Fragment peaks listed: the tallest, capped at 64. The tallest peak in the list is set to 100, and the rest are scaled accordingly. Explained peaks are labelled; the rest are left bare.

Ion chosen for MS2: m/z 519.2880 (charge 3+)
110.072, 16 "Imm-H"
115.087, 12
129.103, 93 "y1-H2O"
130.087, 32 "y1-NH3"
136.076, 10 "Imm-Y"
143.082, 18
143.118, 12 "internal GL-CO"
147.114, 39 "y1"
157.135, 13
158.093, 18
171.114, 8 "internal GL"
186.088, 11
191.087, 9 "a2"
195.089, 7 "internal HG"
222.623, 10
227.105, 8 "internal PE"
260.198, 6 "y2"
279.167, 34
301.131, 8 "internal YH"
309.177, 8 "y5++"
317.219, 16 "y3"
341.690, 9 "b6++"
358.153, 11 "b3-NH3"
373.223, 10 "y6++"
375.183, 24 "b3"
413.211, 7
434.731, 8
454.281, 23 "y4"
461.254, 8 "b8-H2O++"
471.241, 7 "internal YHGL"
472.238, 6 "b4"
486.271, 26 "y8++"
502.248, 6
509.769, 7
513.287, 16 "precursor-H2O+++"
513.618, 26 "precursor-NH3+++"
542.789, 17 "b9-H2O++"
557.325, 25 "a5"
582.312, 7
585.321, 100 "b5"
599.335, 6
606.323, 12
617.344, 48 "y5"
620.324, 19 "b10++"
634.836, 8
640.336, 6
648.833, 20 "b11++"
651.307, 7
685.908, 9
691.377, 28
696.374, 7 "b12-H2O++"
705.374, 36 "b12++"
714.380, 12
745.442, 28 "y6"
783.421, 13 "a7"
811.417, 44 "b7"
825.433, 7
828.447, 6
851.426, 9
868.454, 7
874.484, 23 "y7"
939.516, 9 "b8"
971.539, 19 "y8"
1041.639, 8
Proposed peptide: SMRPLPEKYHGLK
Conf.: near certain, 99%
Formula: C70H114N20O18S
Monoisotopic mass: 1554.8341 Da
Explained intensity: 75%
From protein: Lysine--tRNA ligase (lysS, A0A4P6HML2)
Observed mass: 1554.842 Da
Order not fixed by the main ion series: S1-R3

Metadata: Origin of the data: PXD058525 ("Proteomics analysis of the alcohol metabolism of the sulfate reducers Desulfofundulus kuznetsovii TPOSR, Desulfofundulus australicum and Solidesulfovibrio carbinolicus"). Conditions of this sample: material: cells; genotype: wild type; treatment: electron donor: methanol; dose: 20 mM; medium: sulfate basal medium with cobalt and vitamin B12; time: mid-exponential phase. Digestion: trypsin. The instrument was Orbitrap Exploris 480, and the fragmentation method was HCD.